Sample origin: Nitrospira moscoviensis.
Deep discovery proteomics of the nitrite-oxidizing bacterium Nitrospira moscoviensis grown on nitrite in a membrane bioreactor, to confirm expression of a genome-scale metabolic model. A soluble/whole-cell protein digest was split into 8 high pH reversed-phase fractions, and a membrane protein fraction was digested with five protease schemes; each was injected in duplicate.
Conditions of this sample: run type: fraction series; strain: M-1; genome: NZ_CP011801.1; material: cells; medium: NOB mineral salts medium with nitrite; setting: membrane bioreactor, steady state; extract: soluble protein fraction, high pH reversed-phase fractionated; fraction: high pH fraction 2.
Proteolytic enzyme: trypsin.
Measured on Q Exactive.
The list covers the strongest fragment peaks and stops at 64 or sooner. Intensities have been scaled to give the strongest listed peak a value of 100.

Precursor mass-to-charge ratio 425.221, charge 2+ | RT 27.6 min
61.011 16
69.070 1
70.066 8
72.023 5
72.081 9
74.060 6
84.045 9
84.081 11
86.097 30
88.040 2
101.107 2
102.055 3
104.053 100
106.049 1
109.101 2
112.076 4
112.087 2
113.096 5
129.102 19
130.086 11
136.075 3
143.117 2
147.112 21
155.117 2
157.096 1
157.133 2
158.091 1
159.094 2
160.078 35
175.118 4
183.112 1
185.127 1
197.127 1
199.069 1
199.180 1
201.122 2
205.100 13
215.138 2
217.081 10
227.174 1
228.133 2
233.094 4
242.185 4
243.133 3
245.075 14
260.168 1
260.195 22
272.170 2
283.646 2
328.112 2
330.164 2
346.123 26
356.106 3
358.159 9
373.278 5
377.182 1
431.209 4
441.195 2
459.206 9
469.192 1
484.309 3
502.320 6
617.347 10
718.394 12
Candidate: MTDEILK (prob. 0.99)
Chemical formula: C36H64N8O13S | Calculated mass: 848.4314 Da | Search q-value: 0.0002 | From protein: Uncharacterized protein (NITMOv2_0683, A0A0K2G8D9) | Protein's organism: Nitrospira moscoviensis | Measured neutral mass: 848.427 Da
Labelled peaks: 104.05 (imm. M), 86.10 (imm. L/I), 346.12 (int TDE), 260.20 (y2), 147.11 (y1), 129.10 (y1-18), 245.08 (int DE), 205.10 (a2), 718.39 (y6), 130.09 (y1-17), 84.08 (imm. K-17), 217.08 (int TD), 617.35 (y5), 358.16 (int DEI), 459.21 (int TDEI), 84.05 (imm. E-18), 502.32 (y4), 74.06 (imm. T), 373.28 (y3), 233.09 (b2), 242.19 (y2-18), 102.06 (imm. E), 484.31 (y4-18), 243.13 (int EI), 215.14 (int EI-28), 328.11 (int TDE-18), 88.04 (imm. D), 101.11 (imm. K), 227.17 (int IL), 199.07 (int TD-18), 199.18 (int IL-28)